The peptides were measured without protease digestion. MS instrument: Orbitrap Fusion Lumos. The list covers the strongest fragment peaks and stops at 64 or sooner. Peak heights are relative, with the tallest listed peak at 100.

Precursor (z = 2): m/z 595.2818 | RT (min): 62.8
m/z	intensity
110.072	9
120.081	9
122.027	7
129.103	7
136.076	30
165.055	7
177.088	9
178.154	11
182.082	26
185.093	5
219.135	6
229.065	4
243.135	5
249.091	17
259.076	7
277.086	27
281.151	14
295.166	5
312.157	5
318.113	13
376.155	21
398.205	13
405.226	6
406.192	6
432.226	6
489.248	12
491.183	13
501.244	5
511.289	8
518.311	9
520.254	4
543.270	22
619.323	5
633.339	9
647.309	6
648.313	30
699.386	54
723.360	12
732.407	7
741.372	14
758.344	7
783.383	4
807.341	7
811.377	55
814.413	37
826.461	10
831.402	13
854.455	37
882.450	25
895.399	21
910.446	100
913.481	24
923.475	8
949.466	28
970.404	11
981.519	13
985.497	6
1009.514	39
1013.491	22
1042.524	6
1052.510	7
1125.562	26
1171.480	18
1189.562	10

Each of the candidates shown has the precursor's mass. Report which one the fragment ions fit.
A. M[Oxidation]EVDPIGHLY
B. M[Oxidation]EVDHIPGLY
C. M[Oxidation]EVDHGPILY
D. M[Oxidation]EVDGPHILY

The answer is A, M[Oxidation]EVDPIGHLY. Matching b and y ions: 13 for A, 10 for B, 10 for C and 10 for D.

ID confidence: confident
Labelled peaks: 182.082 y1; 295.166 y2; 432.226 y3; 489.248 y4; 699.386 y6; 814.413 y7; 913.481 y8; 1042.524 y9; 277.086 b2; 376.155 b3; 491.183 b4; 758.344 b7; 895.399 b8; 259.076 b2-18; 312.157 b3-64; 831.402 b8-64; 249.091 a2; 1189.562 precursor; 405.226 int. PIGH; 518.311 int. PIGHL; 110.072 imm. H; 136.076 imm. Y